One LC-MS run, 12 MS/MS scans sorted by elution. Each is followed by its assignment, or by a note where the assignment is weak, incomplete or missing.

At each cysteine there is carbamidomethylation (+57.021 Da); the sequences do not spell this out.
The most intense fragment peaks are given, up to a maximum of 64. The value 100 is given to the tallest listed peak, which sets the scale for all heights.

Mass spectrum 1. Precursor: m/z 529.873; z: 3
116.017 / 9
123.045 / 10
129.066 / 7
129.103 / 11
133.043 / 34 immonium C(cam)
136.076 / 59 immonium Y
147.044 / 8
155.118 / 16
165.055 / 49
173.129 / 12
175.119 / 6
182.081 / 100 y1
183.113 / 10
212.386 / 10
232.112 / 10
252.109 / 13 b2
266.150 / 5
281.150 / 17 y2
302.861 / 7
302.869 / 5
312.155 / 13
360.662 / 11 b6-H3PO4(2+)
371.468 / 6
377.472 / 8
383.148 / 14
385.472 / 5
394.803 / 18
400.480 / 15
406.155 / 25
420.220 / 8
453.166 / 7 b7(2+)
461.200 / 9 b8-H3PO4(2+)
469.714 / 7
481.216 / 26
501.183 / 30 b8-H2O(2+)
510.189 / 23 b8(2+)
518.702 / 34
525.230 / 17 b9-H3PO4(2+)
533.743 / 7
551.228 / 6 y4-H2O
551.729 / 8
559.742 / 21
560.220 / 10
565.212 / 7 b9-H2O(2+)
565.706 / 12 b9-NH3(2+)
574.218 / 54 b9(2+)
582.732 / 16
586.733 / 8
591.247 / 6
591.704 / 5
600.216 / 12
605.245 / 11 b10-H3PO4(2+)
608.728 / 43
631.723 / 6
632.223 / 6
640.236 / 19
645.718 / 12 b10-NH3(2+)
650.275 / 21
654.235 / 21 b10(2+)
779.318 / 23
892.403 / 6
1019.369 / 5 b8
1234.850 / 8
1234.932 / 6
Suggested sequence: NHRES[+79.9663]NSNQCVY (95%); or NHRESNS[+79.9663]NQCVY (5%)
Too few site-determining ions to place the modification firmly.
Taxon: Homo sapiens
Measured neutral mass: 1586.597 Da
Order taken from the database: N1-H2, R3-S7

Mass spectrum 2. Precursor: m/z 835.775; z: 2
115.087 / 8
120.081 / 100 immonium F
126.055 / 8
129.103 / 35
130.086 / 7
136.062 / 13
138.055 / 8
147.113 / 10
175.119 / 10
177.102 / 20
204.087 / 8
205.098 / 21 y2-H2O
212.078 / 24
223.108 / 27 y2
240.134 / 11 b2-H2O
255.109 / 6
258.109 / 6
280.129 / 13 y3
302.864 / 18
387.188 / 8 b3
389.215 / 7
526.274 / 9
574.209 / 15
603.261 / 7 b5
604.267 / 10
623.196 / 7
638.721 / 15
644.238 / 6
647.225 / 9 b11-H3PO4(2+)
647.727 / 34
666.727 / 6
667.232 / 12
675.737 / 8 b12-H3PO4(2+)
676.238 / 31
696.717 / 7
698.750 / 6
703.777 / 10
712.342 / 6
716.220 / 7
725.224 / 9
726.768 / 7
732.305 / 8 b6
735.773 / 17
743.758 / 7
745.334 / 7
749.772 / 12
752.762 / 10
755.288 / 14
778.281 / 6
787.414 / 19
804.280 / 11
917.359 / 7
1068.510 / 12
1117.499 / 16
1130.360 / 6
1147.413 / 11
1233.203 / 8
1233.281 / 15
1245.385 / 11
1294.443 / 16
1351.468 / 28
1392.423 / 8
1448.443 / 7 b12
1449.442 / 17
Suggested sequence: KEESEES[+79.9663]DDDM[+15.9949]GFG (85%)
Measured neutral mass: 1669.535 Da
Order taken from the database: K1-E3, S4-E5, S7-M11, F13-G14

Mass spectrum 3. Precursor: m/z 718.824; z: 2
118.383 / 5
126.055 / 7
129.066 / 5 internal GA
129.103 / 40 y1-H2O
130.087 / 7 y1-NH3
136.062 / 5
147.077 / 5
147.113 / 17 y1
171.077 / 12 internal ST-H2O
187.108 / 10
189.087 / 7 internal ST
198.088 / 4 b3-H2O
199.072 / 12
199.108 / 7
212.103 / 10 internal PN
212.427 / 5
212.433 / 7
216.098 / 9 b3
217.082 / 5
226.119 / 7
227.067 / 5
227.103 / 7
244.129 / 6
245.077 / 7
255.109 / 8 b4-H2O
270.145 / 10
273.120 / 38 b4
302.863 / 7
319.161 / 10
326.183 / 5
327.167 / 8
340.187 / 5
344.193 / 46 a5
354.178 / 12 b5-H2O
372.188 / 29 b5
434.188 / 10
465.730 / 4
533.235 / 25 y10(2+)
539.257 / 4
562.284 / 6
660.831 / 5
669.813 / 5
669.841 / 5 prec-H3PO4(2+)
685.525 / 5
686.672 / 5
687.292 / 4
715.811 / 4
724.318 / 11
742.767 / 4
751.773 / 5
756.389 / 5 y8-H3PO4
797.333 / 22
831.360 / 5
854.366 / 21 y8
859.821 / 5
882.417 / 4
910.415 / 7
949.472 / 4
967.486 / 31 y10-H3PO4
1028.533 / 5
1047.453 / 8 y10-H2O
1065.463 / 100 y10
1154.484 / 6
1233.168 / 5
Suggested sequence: SGAGVPNPSTSAS[+79.9663]PK (50%); or SGAGVPNPSTS[+79.9663]ASPK (20%); or SGAGVPNPS[+79.9663]TSASPK (10%); or SGAGVPNPST[+79.9663]SASPK (10%)
Too few site-determining ions to place the modification firmly.
Taxon: Homo sapiens
Measured neutral mass: 1435.633 Da

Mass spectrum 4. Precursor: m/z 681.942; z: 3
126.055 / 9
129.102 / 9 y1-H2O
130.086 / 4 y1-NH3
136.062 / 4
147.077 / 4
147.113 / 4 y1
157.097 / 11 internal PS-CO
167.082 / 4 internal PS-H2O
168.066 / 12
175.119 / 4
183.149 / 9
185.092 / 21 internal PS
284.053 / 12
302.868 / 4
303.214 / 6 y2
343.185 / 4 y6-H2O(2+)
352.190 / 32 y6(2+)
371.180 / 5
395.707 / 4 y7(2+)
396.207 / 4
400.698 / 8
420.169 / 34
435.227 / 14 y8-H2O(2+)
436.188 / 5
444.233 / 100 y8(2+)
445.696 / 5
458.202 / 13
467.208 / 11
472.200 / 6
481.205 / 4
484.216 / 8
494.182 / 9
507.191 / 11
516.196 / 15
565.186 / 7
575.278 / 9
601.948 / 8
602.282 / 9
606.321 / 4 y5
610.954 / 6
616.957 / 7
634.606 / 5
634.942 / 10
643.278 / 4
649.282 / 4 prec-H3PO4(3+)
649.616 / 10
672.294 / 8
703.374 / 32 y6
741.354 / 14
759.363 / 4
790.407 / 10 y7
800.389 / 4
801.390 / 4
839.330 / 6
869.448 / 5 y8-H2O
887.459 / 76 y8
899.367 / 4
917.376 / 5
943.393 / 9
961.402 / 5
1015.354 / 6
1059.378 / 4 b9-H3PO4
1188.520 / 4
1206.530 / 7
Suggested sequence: TS[+79.9663]SKES[+79.9663]S[+79.9663]PIPSPTSDRK (15%); or T[+79.9663]SSKES[+79.9663]S[+79.9663]PIPSPTSDRK (15%); or TSS[+79.9663]KES[+79.9663]S[+79.9663]PIPSPTSDRK (15%); or T[+79.9663]S[+79.9663]SKESS[+79.9663]PIPSPTSDRK (10%)
Too few site-determining ions to place the modification firmly.
Measured neutral mass: 2042.804 Da

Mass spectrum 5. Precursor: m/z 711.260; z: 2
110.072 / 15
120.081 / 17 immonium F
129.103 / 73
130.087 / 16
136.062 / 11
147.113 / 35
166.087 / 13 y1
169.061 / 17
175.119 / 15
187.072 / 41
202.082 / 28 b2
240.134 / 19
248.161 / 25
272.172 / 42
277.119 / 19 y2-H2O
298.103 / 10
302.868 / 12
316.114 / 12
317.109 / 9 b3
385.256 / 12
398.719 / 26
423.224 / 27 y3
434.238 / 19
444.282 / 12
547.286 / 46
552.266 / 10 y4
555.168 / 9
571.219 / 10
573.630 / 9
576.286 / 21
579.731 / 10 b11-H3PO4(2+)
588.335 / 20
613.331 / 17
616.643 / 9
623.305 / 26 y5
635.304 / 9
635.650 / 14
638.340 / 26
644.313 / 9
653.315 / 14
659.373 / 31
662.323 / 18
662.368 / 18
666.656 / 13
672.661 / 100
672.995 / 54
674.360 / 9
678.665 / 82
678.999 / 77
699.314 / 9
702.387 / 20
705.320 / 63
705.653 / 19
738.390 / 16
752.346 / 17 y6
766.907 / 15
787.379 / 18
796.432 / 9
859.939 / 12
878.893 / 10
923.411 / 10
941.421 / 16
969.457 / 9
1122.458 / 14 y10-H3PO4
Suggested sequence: SNDS[+79.9663]GEEAEKEF (90%)
Taxon: Homo sapiens
Measured neutral mass: 1420.505 Da
Order taken from the database: S1-N2, S4-E6, K10-E11

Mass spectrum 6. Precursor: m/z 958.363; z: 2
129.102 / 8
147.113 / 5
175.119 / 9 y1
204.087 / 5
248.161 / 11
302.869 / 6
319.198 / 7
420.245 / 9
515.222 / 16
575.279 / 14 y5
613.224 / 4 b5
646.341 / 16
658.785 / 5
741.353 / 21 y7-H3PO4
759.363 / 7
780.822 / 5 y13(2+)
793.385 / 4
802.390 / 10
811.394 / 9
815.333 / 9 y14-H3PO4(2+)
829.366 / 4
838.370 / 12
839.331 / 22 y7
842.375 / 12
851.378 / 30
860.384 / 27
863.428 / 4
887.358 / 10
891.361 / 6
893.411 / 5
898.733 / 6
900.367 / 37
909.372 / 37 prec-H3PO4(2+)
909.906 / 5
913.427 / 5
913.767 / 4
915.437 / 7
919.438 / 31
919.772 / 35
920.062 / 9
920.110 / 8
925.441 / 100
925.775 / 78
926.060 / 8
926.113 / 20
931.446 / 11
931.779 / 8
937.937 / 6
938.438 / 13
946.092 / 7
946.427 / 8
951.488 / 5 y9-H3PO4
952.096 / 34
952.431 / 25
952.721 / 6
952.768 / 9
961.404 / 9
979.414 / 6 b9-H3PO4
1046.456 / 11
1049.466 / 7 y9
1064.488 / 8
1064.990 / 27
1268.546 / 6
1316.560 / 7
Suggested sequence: TSS[+79.9663]KES[+79.9663]SPIPS[+79.9663]PTSDR (35%); or TSS[+79.9663]KESS[+79.9663]PIPS[+79.9663]PTSDR (25%); or T[+79.9663]SSKES[+79.9663]SPIPS[+79.9663]PTSDR (15%); or T[+79.9663]SSKESS[+79.9663]PIPS[+79.9663]PTSDR (10%)
Too few site-determining ions to place the modification firmly.
Taxon: Homo sapiens
Measured neutral mass: 1914.711 Da

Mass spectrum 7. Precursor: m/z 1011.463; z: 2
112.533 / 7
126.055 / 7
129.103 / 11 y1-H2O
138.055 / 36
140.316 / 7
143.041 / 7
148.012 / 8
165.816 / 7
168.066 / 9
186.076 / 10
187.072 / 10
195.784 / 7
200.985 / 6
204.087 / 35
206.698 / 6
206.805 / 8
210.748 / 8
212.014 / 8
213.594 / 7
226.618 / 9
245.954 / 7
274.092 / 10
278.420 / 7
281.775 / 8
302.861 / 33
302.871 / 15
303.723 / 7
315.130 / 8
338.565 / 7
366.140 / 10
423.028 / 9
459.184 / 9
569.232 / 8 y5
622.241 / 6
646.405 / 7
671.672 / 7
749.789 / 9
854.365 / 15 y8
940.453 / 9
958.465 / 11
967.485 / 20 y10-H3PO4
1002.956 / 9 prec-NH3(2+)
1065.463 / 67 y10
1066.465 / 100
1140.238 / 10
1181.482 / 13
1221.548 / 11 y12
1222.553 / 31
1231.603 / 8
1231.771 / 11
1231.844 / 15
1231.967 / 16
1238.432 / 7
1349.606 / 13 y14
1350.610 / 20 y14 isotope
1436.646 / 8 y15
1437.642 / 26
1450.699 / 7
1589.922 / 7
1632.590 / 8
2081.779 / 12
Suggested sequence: ASIDAQSGAGVPNPSTSAS[+79.9663]PK (75%); or ASIDAQSGAGVPNPSTS[+79.9663]ASPK (15%)
Too few site-determining ions to place the modification firmly.
Taxon: Homo sapiens
Measured neutral mass: 2020.911 Da

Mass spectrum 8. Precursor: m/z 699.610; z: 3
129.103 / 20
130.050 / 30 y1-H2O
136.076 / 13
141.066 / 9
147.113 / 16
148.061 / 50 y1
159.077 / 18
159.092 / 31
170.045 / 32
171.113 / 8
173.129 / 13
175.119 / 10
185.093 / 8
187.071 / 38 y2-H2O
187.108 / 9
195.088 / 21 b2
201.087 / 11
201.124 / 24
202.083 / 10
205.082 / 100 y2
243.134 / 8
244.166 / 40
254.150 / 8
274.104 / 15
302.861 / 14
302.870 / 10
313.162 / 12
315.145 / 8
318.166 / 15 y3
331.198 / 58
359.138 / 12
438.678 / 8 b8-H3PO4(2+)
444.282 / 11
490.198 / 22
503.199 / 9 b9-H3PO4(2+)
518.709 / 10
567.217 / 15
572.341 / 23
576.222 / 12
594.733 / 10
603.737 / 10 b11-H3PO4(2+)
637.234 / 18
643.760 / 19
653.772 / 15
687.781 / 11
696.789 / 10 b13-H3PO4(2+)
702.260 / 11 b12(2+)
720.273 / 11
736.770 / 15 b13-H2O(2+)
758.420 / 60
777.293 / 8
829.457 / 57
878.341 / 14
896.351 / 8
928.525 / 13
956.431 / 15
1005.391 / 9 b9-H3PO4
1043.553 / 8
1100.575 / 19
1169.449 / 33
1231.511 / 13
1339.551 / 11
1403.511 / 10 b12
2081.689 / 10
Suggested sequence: GHPQEES[+79.9663]EESNVSMASLGE (98%)
Taxon: Homo sapiens
Measured neutral mass: 2095.808 Da
Order taken from the database: G1-H2, P3-V12, S13-S16

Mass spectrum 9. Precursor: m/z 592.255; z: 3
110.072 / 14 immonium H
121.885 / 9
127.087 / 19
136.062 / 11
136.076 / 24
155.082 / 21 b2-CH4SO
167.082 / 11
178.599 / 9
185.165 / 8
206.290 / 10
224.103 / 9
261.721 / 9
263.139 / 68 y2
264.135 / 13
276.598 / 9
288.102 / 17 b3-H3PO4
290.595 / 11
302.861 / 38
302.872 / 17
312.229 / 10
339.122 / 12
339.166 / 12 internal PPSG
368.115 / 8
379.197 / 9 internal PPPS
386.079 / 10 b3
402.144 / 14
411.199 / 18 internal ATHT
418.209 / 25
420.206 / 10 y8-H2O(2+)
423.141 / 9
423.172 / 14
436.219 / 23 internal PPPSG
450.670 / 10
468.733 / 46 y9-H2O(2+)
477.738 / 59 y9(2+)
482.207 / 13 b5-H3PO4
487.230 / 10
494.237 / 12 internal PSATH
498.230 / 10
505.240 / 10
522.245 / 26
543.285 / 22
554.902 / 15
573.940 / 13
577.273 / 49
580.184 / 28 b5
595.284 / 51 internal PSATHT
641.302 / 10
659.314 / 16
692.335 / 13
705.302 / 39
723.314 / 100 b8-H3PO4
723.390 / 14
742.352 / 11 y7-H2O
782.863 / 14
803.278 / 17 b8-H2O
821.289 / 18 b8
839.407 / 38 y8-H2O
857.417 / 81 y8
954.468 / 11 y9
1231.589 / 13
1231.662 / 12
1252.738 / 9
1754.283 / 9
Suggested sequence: M[+15.9949]AS[+79.9663]PPPSGPPSATHTPF (90%)
Taxon: Homo sapiens
Measured neutral mass: 1773.743 Da
Order taken from the database: M1-S3, P6-G8, P10-T15, P16-F17

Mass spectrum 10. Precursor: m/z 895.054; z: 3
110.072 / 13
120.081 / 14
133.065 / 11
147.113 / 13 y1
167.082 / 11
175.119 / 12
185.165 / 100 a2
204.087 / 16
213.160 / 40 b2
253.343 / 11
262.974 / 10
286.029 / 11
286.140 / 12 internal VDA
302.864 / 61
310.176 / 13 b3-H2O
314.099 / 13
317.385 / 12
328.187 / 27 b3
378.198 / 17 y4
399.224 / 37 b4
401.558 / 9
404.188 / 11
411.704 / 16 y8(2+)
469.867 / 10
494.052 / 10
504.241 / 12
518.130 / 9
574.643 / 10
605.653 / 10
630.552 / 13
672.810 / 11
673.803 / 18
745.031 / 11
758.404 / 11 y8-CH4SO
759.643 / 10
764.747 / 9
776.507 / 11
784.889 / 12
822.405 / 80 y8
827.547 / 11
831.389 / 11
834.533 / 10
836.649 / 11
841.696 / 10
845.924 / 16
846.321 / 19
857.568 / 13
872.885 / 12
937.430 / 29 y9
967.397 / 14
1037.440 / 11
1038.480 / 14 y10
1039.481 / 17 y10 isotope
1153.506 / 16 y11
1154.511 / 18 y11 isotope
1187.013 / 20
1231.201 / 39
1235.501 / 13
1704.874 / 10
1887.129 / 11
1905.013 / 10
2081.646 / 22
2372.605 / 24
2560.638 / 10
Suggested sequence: LVDAICDKMSDS[+79.9663]LDTDPSM[+15.9949]LGSSK at M+2 (55%); or LVDAICDKMS[+79.9663]DSLDTDPSM[+15.9949]LGSSK at M+2 (35%)
Too few site-determining ions to place the modification firmly.
Taxon: Homo sapiens
Measured neutral mass: 2682.140 Da (M+2 peak)

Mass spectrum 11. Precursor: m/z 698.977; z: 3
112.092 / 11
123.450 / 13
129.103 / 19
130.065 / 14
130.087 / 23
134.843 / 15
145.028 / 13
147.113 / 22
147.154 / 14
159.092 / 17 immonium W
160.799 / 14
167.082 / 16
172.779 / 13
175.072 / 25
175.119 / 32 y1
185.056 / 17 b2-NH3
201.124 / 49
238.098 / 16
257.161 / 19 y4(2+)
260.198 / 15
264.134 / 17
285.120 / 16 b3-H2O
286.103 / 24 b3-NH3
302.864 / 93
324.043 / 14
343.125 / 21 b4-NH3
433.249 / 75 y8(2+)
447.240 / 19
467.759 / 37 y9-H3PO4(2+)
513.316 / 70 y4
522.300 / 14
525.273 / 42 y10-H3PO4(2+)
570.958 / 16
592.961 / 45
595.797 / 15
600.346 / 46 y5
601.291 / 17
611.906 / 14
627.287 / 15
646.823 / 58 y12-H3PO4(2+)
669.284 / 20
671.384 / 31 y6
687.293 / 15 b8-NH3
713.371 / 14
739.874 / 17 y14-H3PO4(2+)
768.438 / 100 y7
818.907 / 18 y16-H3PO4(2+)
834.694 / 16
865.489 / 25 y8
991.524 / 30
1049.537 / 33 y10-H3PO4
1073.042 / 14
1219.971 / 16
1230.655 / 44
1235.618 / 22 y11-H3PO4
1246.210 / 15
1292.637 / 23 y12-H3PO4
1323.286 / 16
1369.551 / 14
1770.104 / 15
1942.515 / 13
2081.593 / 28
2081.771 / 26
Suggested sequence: NSTGGTSVGWDS[+79.9663]PPASPLQR at M+1 (90%)
Taxon: Homo sapiens
Measured neutral mass: 2093.909 Da (M+1 peak)
Order taken from the database: N1-S12, P17-Q19

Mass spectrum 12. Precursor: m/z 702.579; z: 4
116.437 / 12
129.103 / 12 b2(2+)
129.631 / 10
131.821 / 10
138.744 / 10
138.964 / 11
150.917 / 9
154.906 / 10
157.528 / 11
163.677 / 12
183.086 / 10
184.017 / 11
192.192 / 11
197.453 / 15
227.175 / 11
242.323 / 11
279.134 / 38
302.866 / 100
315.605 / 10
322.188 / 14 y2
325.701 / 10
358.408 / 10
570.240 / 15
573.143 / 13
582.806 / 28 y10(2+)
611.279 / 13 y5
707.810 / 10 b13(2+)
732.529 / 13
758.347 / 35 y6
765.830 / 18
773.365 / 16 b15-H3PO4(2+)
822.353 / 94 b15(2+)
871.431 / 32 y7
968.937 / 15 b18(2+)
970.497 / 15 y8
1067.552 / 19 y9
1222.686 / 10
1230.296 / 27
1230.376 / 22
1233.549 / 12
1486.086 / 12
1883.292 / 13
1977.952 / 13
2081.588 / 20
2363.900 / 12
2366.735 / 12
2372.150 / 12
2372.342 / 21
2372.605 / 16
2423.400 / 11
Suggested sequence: KKN[+0.9840]VT[+79.9663]ESPSFSAGDNPPVLFSSDFR (70%); or KKNVT[+79.9663]ESPSFSAGDN[+0.9840]PPVLFSSDFR (20%)
Taxon: Homo sapiens
Measured neutral mass: 2806.287 Da

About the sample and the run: Origin (species): Homo sapiens. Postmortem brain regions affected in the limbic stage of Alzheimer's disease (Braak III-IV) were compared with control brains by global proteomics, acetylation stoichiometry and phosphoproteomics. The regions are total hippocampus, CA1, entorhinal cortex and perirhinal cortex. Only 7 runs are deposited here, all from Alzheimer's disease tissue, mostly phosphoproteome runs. Cryostat sections lysed in SDS/DTT, alkylated, ethanol precipitated; lysines chemically acetylated with NAS-d3 for global/acetylome, or Fe(III)-IMAC phosphopeptide enrichment; tryptic digestion; nanoLC C18 on Q Exactive HF-X, top20 or top15 DDA. Recorded for this sample: material: brain tissue, entorhinal cortex; clinical group: Alzheimer's disease (Braak stage III-IV); extract: Fe(III)-IMAC phosphopeptide enrichment. Proteolytic enzyme: trypsin. Fragmentation = HCD.